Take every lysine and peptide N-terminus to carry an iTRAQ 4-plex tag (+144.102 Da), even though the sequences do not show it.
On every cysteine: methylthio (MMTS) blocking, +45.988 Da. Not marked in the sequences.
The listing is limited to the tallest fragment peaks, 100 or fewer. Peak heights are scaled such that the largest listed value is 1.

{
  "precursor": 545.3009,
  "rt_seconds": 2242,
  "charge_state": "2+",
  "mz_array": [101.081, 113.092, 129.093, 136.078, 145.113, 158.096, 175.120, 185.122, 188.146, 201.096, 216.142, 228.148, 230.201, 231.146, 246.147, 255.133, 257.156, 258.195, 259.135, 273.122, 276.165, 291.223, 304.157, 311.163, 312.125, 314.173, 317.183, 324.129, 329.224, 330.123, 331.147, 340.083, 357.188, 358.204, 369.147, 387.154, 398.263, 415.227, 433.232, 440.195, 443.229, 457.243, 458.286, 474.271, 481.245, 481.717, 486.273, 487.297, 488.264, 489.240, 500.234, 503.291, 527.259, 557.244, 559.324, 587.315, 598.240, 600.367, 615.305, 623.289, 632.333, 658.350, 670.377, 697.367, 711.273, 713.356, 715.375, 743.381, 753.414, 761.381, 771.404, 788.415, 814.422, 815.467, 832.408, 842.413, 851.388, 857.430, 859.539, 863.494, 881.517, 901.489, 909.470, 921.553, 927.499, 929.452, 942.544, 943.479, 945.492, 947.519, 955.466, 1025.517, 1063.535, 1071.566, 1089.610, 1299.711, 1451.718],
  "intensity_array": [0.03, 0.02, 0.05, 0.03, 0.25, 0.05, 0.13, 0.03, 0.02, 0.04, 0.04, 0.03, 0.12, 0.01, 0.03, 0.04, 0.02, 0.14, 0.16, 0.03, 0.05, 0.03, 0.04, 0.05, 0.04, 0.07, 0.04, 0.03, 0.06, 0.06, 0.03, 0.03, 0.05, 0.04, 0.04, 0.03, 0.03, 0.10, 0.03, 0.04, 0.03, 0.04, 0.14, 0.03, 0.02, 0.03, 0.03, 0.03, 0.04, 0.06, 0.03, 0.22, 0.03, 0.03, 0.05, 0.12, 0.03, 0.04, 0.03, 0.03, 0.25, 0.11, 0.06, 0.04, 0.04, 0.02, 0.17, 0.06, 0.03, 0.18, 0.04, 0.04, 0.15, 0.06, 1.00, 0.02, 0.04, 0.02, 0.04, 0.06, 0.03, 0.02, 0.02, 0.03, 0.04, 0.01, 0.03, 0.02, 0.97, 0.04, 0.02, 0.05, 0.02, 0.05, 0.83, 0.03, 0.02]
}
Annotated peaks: 175.120 [y1], 276.165 [y2], 503.291 [y5], 632.333 [y6], 761.381 [y7], 832.408 [y8], 258.195 [b1], 587.315 [b4], 658.350 [b5], 715.375 [b6], 358.204 [y3-NH3], 415.227 [y4-NH3], 486.273 [y5-NH3], 615.305 [y6-NH3], 743.381 [y7-H2O], 697.367 [b6-H2O], 230.201 [a1], 387.154 [int EEAG]
Top candidate: IAEEAGVTR
Probability correct: 99%
Alternative assignments: none in contention
Mods: only the fixed ones
Elemental formula: C43[13C]3H80N13[15N]O16
Theoretical neutral mass: 1088.5948 Da
Precursor error: -6.9 ppm
Explained intensity: 36%
Backbone bonds with an ion: 8 of 8
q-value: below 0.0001
From protein: HU family DNA-binding protein (DN052_02410, A0A2W1K655)
Organism: Acidithiobacillus ferrooxidans
Precursor neutral mass: 1088.587 Da

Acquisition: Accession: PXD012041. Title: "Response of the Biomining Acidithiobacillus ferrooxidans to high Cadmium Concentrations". The sample analysed here came from Acidithiobacillus ferrooxidans ATCC 53993. Sample conditions: strain: ATCC 53993; material: cells; itraq mix: control (114), adapted to 100 mM CdSO4 (115), 60 min shock in 75 mM CdSO4 (116). Proteins were subjected to digestion with trypsin. Instrument: TripleTOF 5600.